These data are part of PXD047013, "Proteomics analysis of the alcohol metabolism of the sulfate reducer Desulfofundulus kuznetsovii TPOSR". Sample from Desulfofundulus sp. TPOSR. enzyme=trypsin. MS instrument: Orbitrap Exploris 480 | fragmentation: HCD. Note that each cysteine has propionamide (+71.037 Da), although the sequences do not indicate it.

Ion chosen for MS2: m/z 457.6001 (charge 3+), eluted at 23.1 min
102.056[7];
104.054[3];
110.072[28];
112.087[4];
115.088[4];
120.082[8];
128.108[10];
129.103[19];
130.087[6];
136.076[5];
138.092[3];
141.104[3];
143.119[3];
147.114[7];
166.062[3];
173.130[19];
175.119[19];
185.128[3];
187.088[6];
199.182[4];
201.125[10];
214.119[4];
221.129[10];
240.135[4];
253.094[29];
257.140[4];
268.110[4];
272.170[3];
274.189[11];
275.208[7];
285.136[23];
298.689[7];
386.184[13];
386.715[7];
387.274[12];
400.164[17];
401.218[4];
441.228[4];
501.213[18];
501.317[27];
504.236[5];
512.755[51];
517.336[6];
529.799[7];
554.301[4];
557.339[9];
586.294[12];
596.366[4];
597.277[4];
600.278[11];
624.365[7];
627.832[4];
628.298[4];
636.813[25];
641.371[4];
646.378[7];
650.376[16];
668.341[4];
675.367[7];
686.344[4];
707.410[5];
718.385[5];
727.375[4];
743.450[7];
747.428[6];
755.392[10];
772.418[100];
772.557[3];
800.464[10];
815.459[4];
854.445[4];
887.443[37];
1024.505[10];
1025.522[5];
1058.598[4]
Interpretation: AWRPLTELEKK - 0.90
Modifications: none | Formula: C63H103N17O17 | Calculated mass: 1369.7718 Da | Error: +4.9 ppm | Backbone bonds with an ion: 7 of 10 | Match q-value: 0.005 | From protein: Citryl-CoA synthetase large subunit (SAMN02745219_00433, A0A1M6BKV7) | Residues: 233-243 | Measured neutral mass: 1369.778 Da | Order not fixed by the main ion series: R3-L5, L8-E9
Explained peaks: 147.114 y1 | 275.208 y2 | 517.336 y4 | 646.378 y5 | 747.428 y6 | 557.339 y9 2+ | 650.376 y10 2+ | 624.365 b5 | 854.445 b7 | 129.103 y1-H2O | 130.087 y1-NH3 | 641.371 y10-H2O 2+ | 707.410 b6-H2O | 596.366 a5 | 102.056 immonium E | 112.087 immonium R-NH3
Probable second peptide in the scan: VTFHDPCNLVR [z=3] - 175.119 y1 | 201.125 b2 | 274.189 y2 | 387.274 y3 | 501.317 y4 | 600.278 b5 | 675.367 y5 | 772.418 y6 | 887.443 y7 | 1024.505 y8